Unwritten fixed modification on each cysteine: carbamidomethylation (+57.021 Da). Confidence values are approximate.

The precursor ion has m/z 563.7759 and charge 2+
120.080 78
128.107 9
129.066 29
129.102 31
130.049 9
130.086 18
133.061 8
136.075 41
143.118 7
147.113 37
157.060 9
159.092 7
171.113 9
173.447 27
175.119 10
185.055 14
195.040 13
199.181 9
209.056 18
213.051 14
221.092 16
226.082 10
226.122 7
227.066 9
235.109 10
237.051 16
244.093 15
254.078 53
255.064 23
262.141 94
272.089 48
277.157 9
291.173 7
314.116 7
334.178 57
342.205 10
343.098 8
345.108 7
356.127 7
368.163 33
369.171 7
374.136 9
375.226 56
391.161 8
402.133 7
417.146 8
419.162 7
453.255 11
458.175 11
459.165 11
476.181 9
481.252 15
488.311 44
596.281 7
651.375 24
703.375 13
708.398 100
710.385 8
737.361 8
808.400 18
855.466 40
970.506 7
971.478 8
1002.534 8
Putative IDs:
1. [+42.0106]-NDFGYLIDK, 0.45
2. [+42.0106]-NDFGYIIDK, 0.45
Mass alone cannot separate the I and L versions.
Measured neutral mass: 1125.537 Da
Peak assignments (first sequence): 147.11 y1 +K, 262.14 y2 +D, 375.23 y3 +I, 488.31 y4 +L, 651.38 y5 +Y, 708.40 y6 +G, 855.47 y7 +F, 970.51 y8 +D, 157.06 b1 +[+42.0106]-N, 272.09 b2 +D, 419.16 b3 +F, 476.18 b4 +G, 129.10 y1-H2O, 130.09 y1-NH3, 254.08 b2-H2O, 255.06 b2-NH3, 402.13 b3-NH3, 458.18 b4-H2O, 129.07 a1, 244.09 a2, 391.16 a3, 221.09 int(GY), 277.16 int(YL), 334.18 int(GYL), 342.21 int(LID), 368.16 int(FGY), 120.08 Imm-F, 136.08 Imm-Y

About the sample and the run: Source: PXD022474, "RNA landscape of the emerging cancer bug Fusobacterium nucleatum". The sample is from Fusobacterium nucleatum subsp. nucleatum ATCC 23726. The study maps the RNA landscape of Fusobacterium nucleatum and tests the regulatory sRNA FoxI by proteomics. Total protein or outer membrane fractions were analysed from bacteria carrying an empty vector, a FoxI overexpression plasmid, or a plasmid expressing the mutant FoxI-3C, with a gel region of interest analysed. Conditions of this sample: strain: ATCC 23726. Protease: trypsin. The mass spectrometer used was Orbitrap Fusion, with HCD as the fragmentation method.